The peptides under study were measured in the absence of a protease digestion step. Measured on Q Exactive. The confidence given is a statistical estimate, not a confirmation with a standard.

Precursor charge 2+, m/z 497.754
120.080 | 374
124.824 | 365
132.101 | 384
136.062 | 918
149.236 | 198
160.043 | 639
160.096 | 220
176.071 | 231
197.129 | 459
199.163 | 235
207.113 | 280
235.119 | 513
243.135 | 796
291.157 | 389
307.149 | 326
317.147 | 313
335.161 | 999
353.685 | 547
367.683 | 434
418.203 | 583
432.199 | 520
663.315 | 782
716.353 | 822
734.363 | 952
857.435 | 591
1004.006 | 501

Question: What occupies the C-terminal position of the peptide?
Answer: Leucine or isoleucine (L/I).

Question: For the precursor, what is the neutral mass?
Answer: (m/z − 1.00728) × 2 = 993.493 Da.

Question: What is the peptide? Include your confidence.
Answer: HPKGNEAEL (near certain)

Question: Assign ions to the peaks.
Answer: 734.363 b7, 716.353 b7-18, 243.135 y2-18, 663.315 b6, 857.435 y8, 432.199 b8^2, 235.119 b2, 367.683 b7^2, 132.101 y1